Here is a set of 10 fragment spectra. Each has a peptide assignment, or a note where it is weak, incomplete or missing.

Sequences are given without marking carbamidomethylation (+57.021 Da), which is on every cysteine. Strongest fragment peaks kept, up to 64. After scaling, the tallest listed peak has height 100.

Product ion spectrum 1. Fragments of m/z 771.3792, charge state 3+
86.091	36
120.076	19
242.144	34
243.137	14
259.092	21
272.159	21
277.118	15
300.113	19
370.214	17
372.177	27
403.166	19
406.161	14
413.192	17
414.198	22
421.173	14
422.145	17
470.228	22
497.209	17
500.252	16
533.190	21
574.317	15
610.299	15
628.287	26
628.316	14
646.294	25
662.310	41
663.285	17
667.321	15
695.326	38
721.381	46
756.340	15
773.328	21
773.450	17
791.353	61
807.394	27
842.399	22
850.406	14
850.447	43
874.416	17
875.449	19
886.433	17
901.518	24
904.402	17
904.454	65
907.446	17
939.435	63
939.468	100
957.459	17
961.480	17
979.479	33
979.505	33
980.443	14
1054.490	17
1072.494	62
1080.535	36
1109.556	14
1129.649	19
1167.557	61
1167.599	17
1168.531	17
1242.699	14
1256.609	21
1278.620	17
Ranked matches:
#1 LQQYEEIIQSTEEFENALK [confident, 99%]
Elemental formula: C102H158N24O37; Theoretical neutral mass: 2311.1220 Da; Matched intensity: 32%; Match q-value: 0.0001
Fragment annotation:
86.091	36	unassigned
120.076	19	unassigned
242.144	34	unassigned
243.137	14	unassigned
259.092	21	unassigned
272.159	21	unassigned
277.118	15	unassigned
300.113	19	unassigned
370.214	17	b3
372.177	27	int EEI
403.166	19	int QYE-H2O
406.161	14	int EEF
413.192	17	unassigned
414.198	22	unassigned
421.173	14	int QYE
422.145	17	unassigned
470.228	22	unassigned
497.209	17	unassigned
500.252	16	unassigned
533.190	21	unassigned
574.317	15	y5
610.299	15	unassigned
628.287	26	unassigned
628.316	14	unassigned
646.294	25	unassigned
662.310	41	b5
663.285	17	unassigned
667.321	15	unassigned
695.326	38	unassigned
721.381	46	y6
756.340	15	unassigned
773.328	21	unassigned
773.450	17	unassigned
791.353	61	b6
807.394	27	unassigned
842.399	22	unassigned
850.406	14	unassigned
850.447	43	y7
874.416	17	unassigned
875.449	19	unassigned
886.433	17	b7-H2O
901.518	24	unassigned
904.402	17	unassigned
904.454	65	b7
907.446	17	unassigned
939.435	63	unassigned
939.468	100	unassigned
957.459	17	unassigned
961.480	17	y8-H2O
979.479	33	y8
979.505	33	unassigned
980.443	14	unassigned
1054.490	17	unassigned
1072.494	62	unassigned
1080.535	36	y9
1109.556	14	unassigned
1129.649	19	unassigned
1167.557	61	y10
1167.599	17	unassigned
1168.531	17	unassigned
1242.699	14	unassigned
1256.609	21	unassigned
1278.620	17	unassigned

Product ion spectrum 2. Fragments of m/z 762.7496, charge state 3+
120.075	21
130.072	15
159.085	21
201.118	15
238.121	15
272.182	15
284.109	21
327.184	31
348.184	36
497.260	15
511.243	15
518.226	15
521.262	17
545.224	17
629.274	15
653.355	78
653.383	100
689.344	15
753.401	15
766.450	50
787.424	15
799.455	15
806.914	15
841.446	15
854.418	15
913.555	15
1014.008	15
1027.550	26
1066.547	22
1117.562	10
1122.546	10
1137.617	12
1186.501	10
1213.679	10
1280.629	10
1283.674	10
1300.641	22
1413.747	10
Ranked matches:
#1 YLALANQVLSWNFLPPNLGR [tentative, 60%]
Fragment annotation:
120.075	21	unassigned
130.072	15	unassigned
159.085	21	unassigned
201.118	15	unassigned
238.121	15	unassigned
272.182	15	unassigned
284.109	21	unassigned
327.184	31	y6 2+
348.184	36	b3
497.260	15	unassigned
511.243	15	unassigned
518.226	15	unassigned
521.262	17	unassigned
545.224	17	unassigned
629.274	15	unassigned
653.355	78	unassigned
653.383	100	y6
689.344	15	unassigned
753.401	15	unassigned
766.450	50	y7
787.424	15	unassigned
799.455	15	unassigned
806.914	15	unassigned
841.446	15	unassigned
854.418	15	unassigned
913.555	15	unassigned
1014.008	15	unassigned
1027.550	26	y9
1066.547	22	unassigned
1117.562	10	unassigned
1122.546	10	unassigned
1137.617	12	unassigned
1186.501	10	unassigned
1213.679	10	unassigned
1280.629	10	unassigned
1283.674	10	y11-NH3
1300.641	22	y11
1413.747	10	y12

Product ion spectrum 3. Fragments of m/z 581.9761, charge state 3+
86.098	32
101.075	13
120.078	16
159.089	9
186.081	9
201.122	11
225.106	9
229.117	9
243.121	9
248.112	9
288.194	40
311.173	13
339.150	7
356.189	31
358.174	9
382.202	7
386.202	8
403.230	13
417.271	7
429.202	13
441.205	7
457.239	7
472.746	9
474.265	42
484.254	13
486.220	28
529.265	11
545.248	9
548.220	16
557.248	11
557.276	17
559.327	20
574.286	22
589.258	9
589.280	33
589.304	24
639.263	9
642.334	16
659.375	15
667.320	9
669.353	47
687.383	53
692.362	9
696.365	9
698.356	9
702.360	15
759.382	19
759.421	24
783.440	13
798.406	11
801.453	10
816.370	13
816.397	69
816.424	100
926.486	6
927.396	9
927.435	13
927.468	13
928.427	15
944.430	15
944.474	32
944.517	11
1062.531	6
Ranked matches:
#1 QNLFAIIQGGLDADLR [fairly confident, 90%]
Elemental formula: C77H126N22O24; Theoretical neutral mass: 1742.9315 Da; Matched intensity: 38%; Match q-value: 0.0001
Fragment annotation:
86.098	32	immonium L/I
101.075	13	unassigned
120.078	16	immonium F
159.089	9	unassigned
186.081	9	unassigned
201.122	11	unassigned
225.106	9	unassigned
229.117	9	unassigned
243.121	9	unassigned
248.112	9	unassigned
288.194	40	unassigned
311.173	13	unassigned
339.150	7	unassigned
356.189	31	b3
358.174	9	unassigned
382.202	7	unassigned
386.202	8	y3-NH3
403.230	13	y3
417.271	7	unassigned
429.202	13	unassigned
441.205	7	unassigned
457.239	7	y4-NH3
472.746	9	y9 2+
474.265	42	y4
484.254	13	unassigned
486.220	28	unassigned
529.265	11	unassigned
545.248	9	unassigned
548.220	16	unassigned
557.248	11	unassigned
557.276	17	b5-NH3
559.327	20	unassigned
574.286	22	unassigned
589.258	9	unassigned
589.280	33	unassigned
589.304	24	y5
639.263	9	unassigned
642.334	16	unassigned
659.375	15	unassigned
667.320	9	unassigned
669.353	47	unassigned
687.383	53	b6
692.362	9	unassigned
696.365	9	unassigned
698.356	9	unassigned
702.360	15	unassigned
759.382	19	unassigned
759.421	24	unassigned
783.440	13	b7-NH3
798.406	11	y8-H2O
801.453	10	unassigned
816.370	13	unassigned
816.397	69	unassigned
816.424	100	y8
926.486	6	y9-H2O
927.396	9	unassigned
927.435	13	unassigned
927.468	13	y9-NH3
928.427	15	unassigned
944.430	15	unassigned
944.474	32	y9
944.517	11	unassigned
1062.531	6	unassigned

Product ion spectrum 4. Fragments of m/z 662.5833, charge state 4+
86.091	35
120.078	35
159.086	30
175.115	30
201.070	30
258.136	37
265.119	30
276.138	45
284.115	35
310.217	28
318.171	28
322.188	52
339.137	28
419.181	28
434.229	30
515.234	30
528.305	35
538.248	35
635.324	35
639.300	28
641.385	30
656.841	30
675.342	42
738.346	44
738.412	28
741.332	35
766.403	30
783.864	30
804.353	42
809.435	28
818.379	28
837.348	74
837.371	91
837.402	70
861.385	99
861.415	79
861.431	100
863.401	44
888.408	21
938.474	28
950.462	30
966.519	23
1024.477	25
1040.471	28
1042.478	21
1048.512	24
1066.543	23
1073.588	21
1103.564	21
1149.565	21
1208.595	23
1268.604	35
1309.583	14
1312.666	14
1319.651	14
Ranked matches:
#1 HPFASVVAQEVFQSGIIPSDTDFR [fairly confident, 90%]
Elemental formula: C120H179N31O37; Theoretical neutral mass: 2646.3078 Da; Matched intensity: 17%; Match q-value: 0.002
Fragment annotation:
86.091	35	unassigned
120.078	35	immonium F
159.086	30	unassigned
175.115	30	unassigned
201.070	30	unassigned
258.136	37	unassigned
265.119	30	unassigned
276.138	45	unassigned
284.115	35	unassigned
310.217	28	unassigned
318.171	28	unassigned
322.188	52	y2
339.137	28	unassigned
419.181	28	unassigned
434.229	30	unassigned
515.234	30	unassigned
528.305	35	unassigned
538.248	35	unassigned
635.324	35	unassigned
639.300	28	unassigned
641.385	30	unassigned
656.841	30	b12 2+
675.342	42	unassigned
738.346	44	unassigned
738.412	28	unassigned
741.332	35	unassigned
766.403	30	unassigned
783.864	30	unassigned
804.353	42	unassigned
809.435	28	b8
818.379	28	unassigned
837.348	74	unassigned
837.371	91	y7
837.402	70	unassigned
861.385	99	unassigned
861.415	79	unassigned
861.431	100	unassigned
863.401	44	unassigned
888.408	21	unassigned
938.474	28	unassigned
950.462	30	y8
966.519	23	unassigned
1024.477	25	unassigned
1040.471	28	unassigned
1042.478	21	unassigned
1048.512	24	b10-H2O
1066.543	23	b10
1073.588	21	unassigned
1103.564	21	unassigned
1149.565	21	unassigned
1208.595	23	unassigned
1268.604	35	unassigned
1309.583	14	unassigned
1312.666	14	b12
1319.651	14	unassigned

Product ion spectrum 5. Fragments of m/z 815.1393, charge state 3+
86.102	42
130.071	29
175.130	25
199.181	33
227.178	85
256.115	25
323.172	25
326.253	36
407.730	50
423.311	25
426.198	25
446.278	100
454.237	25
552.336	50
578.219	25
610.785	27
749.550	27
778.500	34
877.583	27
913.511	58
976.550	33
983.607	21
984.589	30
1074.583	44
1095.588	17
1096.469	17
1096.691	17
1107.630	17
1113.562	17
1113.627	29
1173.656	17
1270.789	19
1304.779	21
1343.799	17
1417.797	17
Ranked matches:
#1 LLVPLVLEPGLWSLVPGVDTVAR [fairly confident, 90%]
Elemental formula: C116H191N27O30; Theoretical neutral mass: 2442.4250 Da; Matched intensity: 38%; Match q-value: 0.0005
Fragment annotation:
86.102	42	unassigned
130.071	29	unassigned
175.130	25	unassigned
199.181	33	a2
227.178	85	b2
256.115	25	unassigned
323.172	25	unassigned
326.253	36	b3
407.730	50	y8 2+
423.311	25	unassigned
426.198	25	unassigned
446.278	100	y4
454.237	25	unassigned
552.336	50	unassigned
578.219	25	unassigned
610.785	27	unassigned
749.550	27	unassigned
778.500	34	unassigned
877.583	27	b8
913.511	58	y9
976.550	33	unassigned
983.607	21	unassigned
984.589	30	unassigned
1074.583	44	unassigned
1095.588	17	unassigned
1096.469	17	unassigned
1096.691	17	unassigned
1107.630	17	unassigned
1113.562	17	unassigned
1113.627	29	y11
1173.656	17	unassigned
1270.789	19	unassigned
1304.779	21	unassigned
1343.799	17	unassigned
1417.797	17	unassigned

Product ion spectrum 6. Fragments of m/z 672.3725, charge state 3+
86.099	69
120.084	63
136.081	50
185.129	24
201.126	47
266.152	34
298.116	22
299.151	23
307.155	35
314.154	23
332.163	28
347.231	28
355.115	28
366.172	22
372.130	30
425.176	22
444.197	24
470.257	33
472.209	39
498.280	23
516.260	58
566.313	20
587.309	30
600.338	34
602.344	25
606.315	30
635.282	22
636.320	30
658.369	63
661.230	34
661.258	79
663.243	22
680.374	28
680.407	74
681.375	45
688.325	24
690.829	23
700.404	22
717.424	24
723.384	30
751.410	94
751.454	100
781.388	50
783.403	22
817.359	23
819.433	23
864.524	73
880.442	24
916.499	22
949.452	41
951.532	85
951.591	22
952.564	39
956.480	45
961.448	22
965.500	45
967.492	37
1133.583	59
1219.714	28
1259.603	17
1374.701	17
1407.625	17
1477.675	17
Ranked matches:
#1 LAPSFPSPPAVSIASFVTVK [fairly confident, 90%]
Elemental formula: C96H151N21O26; Theoretical neutral mass: 2014.1139 Da; Matched intensity: 32%; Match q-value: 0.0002
Fragment annotation:
86.099	69	immonium L/I
120.084	63	immonium F
136.081	50	unassigned
185.129	24	b2
201.126	47	unassigned
266.152	34	int PPA
298.116	22	unassigned
299.151	23	unassigned
307.155	35	unassigned
314.154	23	int PSF-H2O
332.163	28	int PSF
347.231	28	y3
355.115	28	unassigned
366.172	22	unassigned
372.130	30	unassigned
425.176	22	unassigned
444.197	24	unassigned
470.257	33	unassigned
472.209	39	unassigned
498.280	23	b5-H2O
516.260	58	unassigned
566.313	20	unassigned
587.309	30	unassigned
600.338	34	unassigned
602.344	25	unassigned
606.315	30	unassigned
635.282	22	unassigned
636.320	30	unassigned
658.369	63	unassigned
661.230	34	unassigned
661.258	79	unassigned
663.243	22	unassigned
680.374	28	unassigned
680.407	74	y6
681.375	45	unassigned
688.325	24	unassigned
690.829	23	unassigned
700.404	22	unassigned
717.424	24	unassigned
723.384	30	unassigned
751.410	94	unassigned
751.454	100	y7
781.388	50	unassigned
783.403	22	unassigned
817.359	23	unassigned
819.433	23	unassigned
864.524	73	y8
880.442	24	unassigned
916.499	22	unassigned
949.452	41	unassigned
951.532	85	y19 2+
951.591	22	unassigned
952.564	39	unassigned
956.480	45	unassigned
961.448	22	unassigned
965.500	45	b10
967.492	37	unassigned
1133.583	59	b12-H2O
1219.714	28	unassigned
1259.603	17	unassigned
1374.701	17	unassigned
1407.625	17	unassigned
1477.675	17	unassigned

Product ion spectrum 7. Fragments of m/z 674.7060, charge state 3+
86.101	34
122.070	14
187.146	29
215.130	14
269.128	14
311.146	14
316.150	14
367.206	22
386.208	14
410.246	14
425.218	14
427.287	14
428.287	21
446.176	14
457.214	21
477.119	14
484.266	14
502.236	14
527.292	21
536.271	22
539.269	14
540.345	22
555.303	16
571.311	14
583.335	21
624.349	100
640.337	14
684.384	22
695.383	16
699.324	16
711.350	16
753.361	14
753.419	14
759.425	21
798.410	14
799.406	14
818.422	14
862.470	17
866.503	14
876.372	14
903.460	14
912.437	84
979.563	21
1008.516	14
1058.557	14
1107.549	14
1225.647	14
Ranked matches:
#1 TLVEQLLSLLNSSPGPPTR [fairly confident, 90%]
Elemental formula: C89H152N24O29; Theoretical neutral mass: 2021.1157 Da; Matched intensity: 37%; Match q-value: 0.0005
Fragment annotation:
86.101	34	unassigned
122.070	14	unassigned
187.146	29	a2
215.130	14	unassigned
269.128	14	unassigned
311.146	14	unassigned
316.150	14	unassigned
367.206	22	unassigned
386.208	14	unassigned
410.246	14	unassigned
425.218	14	unassigned
427.287	14	int LLSL
428.287	21	unassigned
446.176	14	unassigned
457.214	21	unassigned
477.119	14	unassigned
484.266	14	unassigned
502.236	14	unassigned
527.292	21	y5
536.271	22	unassigned
539.269	14	unassigned
540.345	22	unassigned
555.303	16	unassigned
571.311	14	b5
583.335	21	unassigned
624.349	100	y6
640.337	14	unassigned
684.384	22	b6
695.383	16	unassigned
699.324	16	unassigned
711.350	16	unassigned
753.361	14	unassigned
753.419	14	unassigned
759.425	21	unassigned
798.410	14	y8
799.406	14	unassigned
818.422	14	unassigned
862.470	17	unassigned
866.503	14	b8-H2O
876.372	14	unassigned
903.460	14	unassigned
912.437	84	y9
979.563	21	unassigned
1008.516	14	y10-NH3
1058.557	14	unassigned
1107.549	14	unassigned
1225.647	14	y12

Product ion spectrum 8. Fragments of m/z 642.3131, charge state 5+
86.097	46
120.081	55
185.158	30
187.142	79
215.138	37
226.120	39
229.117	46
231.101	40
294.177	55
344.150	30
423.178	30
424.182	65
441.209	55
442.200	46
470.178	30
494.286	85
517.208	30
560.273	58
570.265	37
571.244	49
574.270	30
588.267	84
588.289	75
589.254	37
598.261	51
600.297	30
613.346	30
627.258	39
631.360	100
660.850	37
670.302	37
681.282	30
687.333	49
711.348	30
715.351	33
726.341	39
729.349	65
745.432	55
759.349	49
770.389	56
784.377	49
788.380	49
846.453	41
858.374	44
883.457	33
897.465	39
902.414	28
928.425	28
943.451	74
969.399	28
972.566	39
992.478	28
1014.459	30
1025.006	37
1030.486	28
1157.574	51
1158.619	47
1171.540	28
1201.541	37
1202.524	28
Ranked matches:
#1 TPAGNFVTLEEGKGDLEEYGQDLLHTVFK [fairly confident, 90%]
Elemental formula: C144H219N35O48; Theoretical neutral mass: 3206.5772 Da; Matched intensity: 40%; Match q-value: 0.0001
Fragment annotation:
86.097	46	immonium L/I
120.081	55	immonium F
185.158	30	unassigned
187.142	79	unassigned
215.138	37	unassigned
226.120	39	unassigned
229.117	46	unassigned
231.101	40	unassigned
294.177	55	y2
344.150	30	unassigned
423.178	30	unassigned
424.182	65	b5-NH3
441.209	55	b5
442.200	46	unassigned
470.178	30	unassigned
494.286	85	y4
517.208	30	unassigned
560.273	58	a6
570.265	37	b6-H2O
571.244	49	b6-NH3
574.270	30	unassigned
588.267	84	b6
588.289	75	unassigned
589.254	37	unassigned
598.261	51	unassigned
600.297	30	unassigned
613.346	30	y5-H2O
627.258	39	unassigned
631.360	100	y5
660.850	37	y11 2+
670.302	37	b7-NH3
681.282	30	unassigned
687.333	49	b7
711.348	30	unassigned
715.351	33	unassigned
726.341	39	unassigned
729.349	65	unassigned
745.432	55	unassigned
759.349	49	unassigned
770.389	56	b8-H2O
784.377	49	unassigned
788.380	49	b8
846.453	41	unassigned
858.374	44	unassigned
883.457	33	b9-H2O
897.465	39	unassigned
902.414	28	unassigned
928.425	28	unassigned
943.451	74	unassigned
969.399	28	unassigned
972.566	39	y8
992.478	28	unassigned
1014.459	30	unassigned
1025.006	37	y18 2+
1030.486	28	unassigned
1157.574	51	unassigned
1158.619	47	unassigned
1171.540	28	unassigned
1201.541	37	unassigned
1202.524	28	unassigned

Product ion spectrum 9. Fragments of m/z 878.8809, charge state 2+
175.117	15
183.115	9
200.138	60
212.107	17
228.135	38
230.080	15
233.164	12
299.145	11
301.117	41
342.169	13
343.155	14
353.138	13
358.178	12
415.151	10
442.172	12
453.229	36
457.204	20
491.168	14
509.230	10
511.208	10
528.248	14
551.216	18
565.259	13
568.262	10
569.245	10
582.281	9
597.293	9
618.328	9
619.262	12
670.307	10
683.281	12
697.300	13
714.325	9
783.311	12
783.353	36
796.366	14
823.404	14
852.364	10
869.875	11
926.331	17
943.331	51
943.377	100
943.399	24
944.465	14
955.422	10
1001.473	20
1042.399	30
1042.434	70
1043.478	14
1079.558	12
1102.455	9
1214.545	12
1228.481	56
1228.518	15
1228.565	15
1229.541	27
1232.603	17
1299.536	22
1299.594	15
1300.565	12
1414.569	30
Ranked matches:
#1 NINDAWVCTNDMFR selected as M+1 [fairly confident, 90%]
Elemental formula: C74H110N22O24S2; Theoretical neutral mass: 1754.7505 Da; Matched intensity: 44%
Fragment annotation:
175.117	15	y1
183.115	9	unassigned
200.138	60	a2
212.107	17	unassigned
228.135	38	b2
230.080	15	unassigned
233.164	12	unassigned
299.145	11	unassigned
301.117	41	unassigned
342.169	13	unassigned
343.155	14	unassigned
353.138	13	unassigned
358.178	12	unassigned
415.151	10	unassigned
442.172	12	unassigned
453.229	36	y3
457.204	20	b4
491.168	14	unassigned
509.230	10	unassigned
511.208	10	b5-NH3
528.248	14	b5
551.216	18	unassigned
565.259	13	unassigned
568.262	10	y4
569.245	10	unassigned
582.281	9	unassigned
597.293	9	unassigned
618.328	9	unassigned
619.262	12	unassigned
670.307	10	unassigned
683.281	12	unassigned
697.300	13	b6-NH3
714.325	9	b6
783.311	12	unassigned
783.353	36	y6
796.366	14	b7-NH3
823.404	14	unassigned
852.364	10	unassigned
869.875	11	precursor-NH3 2+
926.331	17	unassigned
943.331	51	unassigned
943.377	100	y7
943.399	24	unassigned
944.465	14	unassigned
955.422	10	b8-H2O
1001.473	20	unassigned
1042.399	30	unassigned
1042.434	70	y8
1043.478	14	unassigned
1079.558	12	unassigned
1102.455	9	unassigned
1214.545	12	unassigned
1228.481	56	unassigned
1228.518	15	y9
1228.565	15	unassigned
1229.541	27	unassigned
1232.603	17	unassigned
1299.536	22	y10
1299.594	15	unassigned
1300.565	12	unassigned
1414.569	30	y11

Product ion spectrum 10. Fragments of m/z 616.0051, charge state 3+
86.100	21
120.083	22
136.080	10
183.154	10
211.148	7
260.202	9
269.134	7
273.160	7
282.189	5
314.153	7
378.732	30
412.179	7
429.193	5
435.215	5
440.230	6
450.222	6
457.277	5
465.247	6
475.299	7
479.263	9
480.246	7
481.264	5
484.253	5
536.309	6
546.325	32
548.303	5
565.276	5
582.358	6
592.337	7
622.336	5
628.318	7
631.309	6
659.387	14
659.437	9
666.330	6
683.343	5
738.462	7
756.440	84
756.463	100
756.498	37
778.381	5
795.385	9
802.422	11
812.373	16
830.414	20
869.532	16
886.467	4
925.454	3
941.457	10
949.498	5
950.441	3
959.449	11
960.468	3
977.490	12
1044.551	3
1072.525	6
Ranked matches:
#1 LGFFTTYFLPLANTLK [fairly confident, 90%]
Elemental formula: C92H136N18O22; Theoretical neutral mass: 1845.0077 Da; Matched intensity: 38%; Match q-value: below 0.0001
Fragment annotation:
86.100	21	unassigned
120.083	22	immonium F
136.080	10	unassigned
183.154	10	unassigned
211.148	7	unassigned
260.202	9	unassigned
269.134	7	unassigned
273.160	7	unassigned
282.189	5	unassigned
314.153	7	unassigned
378.732	30	y7 2+
412.179	7	unassigned
429.193	5	unassigned
435.215	5	unassigned
440.230	6	unassigned
450.222	6	unassigned
457.277	5	y4-H2O
465.247	6	b4
475.299	7	unassigned
479.263	9	unassigned
480.246	7	unassigned
481.264	5	unassigned
484.253	5	unassigned
536.309	6	unassigned
546.325	32	y5
548.303	5	unassigned
565.276	5	unassigned
582.358	6	unassigned
592.337	7	unassigned
622.336	5	unassigned
628.318	7	unassigned
631.309	6	unassigned
659.387	14	unassigned
659.437	9	unassigned
666.330	6	unassigned
683.343	5	unassigned
738.462	7	y7-H2O
756.440	84	unassigned
756.463	100	y7
756.498	37	unassigned
778.381	5	unassigned
795.385	9	unassigned
802.422	11	unassigned
812.373	16	unassigned
830.414	20	b7
869.532	16	y8
886.467	4	unassigned
925.454	3	unassigned
941.457	10	unassigned
949.498	5	unassigned
950.441	3	unassigned
959.449	11	b8-H2O
960.468	3	unassigned
977.490	12	b8
1044.551	3	unassigned
1072.525	6	unassigned

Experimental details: In terms of species, the sample is from Homo sapiens. Enzyme: trypsin. The peptides were measured on TripleTOF 5600.